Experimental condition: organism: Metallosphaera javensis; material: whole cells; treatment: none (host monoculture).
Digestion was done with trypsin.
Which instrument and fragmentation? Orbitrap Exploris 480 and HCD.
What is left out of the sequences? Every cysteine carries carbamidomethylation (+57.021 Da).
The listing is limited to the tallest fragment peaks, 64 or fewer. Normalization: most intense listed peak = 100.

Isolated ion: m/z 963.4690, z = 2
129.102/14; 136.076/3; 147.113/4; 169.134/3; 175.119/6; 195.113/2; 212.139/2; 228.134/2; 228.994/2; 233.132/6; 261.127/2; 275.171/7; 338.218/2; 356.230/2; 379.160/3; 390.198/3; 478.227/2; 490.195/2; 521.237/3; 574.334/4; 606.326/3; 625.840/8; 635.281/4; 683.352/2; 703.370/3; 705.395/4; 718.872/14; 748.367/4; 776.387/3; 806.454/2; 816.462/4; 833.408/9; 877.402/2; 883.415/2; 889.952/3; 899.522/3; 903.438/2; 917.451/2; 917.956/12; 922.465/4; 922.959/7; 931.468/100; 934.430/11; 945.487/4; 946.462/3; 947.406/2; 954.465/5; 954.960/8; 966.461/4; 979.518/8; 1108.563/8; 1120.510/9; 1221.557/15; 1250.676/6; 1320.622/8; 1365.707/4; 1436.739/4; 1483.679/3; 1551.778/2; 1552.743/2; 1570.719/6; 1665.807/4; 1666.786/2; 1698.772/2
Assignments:
147.113,y1+ +K
275.171,y3+ +GA
390.198,y4+ +D
521.237,y5+ +M
635.281,y6+ +N
748.367,y7+ +L
877.402,y8+ +E
934.430,y9+ +G
1120.510,y10+ +W
1221.557,y11+ +T
1320.622,y12+ +V
1483.679,y13+ +Y
1570.719,y14+ +S
1698.772,y15+ +Q
356.230,b3+ +KVQ
606.326,b5+ +SY
705.395,b6+ +V
129.102,y1-H2O+
338.218,b3-H2O+
954.465,p-H2O++
954.960,p-NH3++
379.160,internal QSY
478.227,internal VQSY
136.076,Imm-Y
Plausible peptides:
1. KVQSYVTWGELNMDGAK | 0.90
Chemical formula: C85H132N22O27S
Calculated monoisotopic mass: 1924.9353 Da
Error: -6.2 ppm
Intensity explained: 32%
Cleavages seen: 14 of 16
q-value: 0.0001
Residues the ladder does not order: K1-V2, G15-A16